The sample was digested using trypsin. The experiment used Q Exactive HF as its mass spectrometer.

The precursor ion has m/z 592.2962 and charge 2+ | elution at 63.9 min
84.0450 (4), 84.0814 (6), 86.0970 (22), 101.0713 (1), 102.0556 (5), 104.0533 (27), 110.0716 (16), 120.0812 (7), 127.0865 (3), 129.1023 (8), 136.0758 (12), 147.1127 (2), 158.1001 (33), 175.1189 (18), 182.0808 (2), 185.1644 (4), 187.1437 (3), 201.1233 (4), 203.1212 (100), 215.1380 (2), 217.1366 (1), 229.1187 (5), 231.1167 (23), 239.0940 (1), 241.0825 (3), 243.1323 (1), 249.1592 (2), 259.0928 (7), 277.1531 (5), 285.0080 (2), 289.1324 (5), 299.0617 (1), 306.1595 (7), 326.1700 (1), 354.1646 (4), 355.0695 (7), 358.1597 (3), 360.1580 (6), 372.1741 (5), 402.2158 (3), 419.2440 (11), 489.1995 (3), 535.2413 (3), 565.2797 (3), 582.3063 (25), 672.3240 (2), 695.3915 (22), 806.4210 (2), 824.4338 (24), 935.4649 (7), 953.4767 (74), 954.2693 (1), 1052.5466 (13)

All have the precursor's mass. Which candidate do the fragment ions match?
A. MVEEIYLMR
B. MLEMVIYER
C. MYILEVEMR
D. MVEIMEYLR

The answer is MVEEIYLMR, option A.

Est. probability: 99%
Assigned peaks: 84.0450 (immonium E-H2O); 86.0970 (immonium L/I); 102.0556 (immonium E); 104.0533 (immonium M); 136.0758 (immonium Y); 175.1189 (y1+); 201.1233 (VE-CO internal); 203.1212 (a2+); 215.1380 (EI-CO internal); 229.1187 (VE internal); 231.1167 (b2+); 241.0825 (EE-H2O internal); 243.1323 (EI internal); 249.1592 (IY-CO internal); 259.0928 (EE internal); 277.1531 (IY internal); 289.1324 (y2-NH3+); 306.1595 (y2+); 354.1646 (EEI-H2O internal); 358.1597 (VEE internal); 360.1580 (b3+); 372.1741 (EEI internal); 402.2158 (y3-NH3+); 419.2440 (y3+); 489.1995 (b4+); 535.2413 (EEIY internal); 565.2797 (y4-NH3+); 582.3063 (y4+); 695.3915 (y5+); 806.4210 (y6-H2O+); 824.4338 (y6+); 935.4649 (y7-H2O+); 953.4767 (y7+); 1052.5466 (y8+)